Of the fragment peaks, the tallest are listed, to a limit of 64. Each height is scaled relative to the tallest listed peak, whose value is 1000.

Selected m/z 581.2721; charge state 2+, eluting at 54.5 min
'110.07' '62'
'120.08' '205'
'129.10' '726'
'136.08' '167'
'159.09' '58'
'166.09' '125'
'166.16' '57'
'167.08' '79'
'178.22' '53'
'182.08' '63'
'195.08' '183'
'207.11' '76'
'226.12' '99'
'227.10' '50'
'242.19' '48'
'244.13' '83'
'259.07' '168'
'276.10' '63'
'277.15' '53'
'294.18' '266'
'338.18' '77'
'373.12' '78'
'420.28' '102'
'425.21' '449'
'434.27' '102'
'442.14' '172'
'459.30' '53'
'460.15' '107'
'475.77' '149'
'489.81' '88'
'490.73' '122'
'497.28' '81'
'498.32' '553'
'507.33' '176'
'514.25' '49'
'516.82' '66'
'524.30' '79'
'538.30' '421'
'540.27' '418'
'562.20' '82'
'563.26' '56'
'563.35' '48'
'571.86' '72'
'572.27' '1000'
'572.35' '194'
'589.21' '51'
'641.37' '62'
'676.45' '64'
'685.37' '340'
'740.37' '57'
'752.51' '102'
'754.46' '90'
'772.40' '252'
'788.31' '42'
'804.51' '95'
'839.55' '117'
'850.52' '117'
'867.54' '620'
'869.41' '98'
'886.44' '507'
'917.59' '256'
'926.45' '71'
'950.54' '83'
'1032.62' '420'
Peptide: QM[+15.9949]NSFLSRY (99%)
PTMs: oxidation on M2 | Monoisotopic mass: 1160.5284 Da | Error: +1.0 ppm | Share of listed intensity explained: 38% | Cleavages seen: 7 of 8 | Protein match: Exocyst complex component 3 (EXOC3, O60645) | Location: 457-465 | Organism: Homo sapiens
Fragment ions: 120.08 imm(F) | 136.08 imm(Y) | 182.08 y1 | 259.07 b2-NH3 | 276.10 b2 | 338.18 y2 | 373.12 b3-NH3 | 425.21 y3 | 460.15 b4-NH3 | 490.73 b8++ | 538.30 y4 | 572.27 prec-H2O++ | 685.37 y5 | 772.40 y6 | 869.41 y7-NH3 | 886.44 y7

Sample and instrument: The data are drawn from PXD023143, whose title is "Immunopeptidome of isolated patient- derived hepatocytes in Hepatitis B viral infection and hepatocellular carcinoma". Origin (species): Homo sapiens. Recorded for this sample: extract: HLA-I bound peptides (immunoprecipitation). Was there a digestion step? No, the peptides were measured without protease treatment. Run on Orbitrap Fusion Lumos, fragmented with HCD.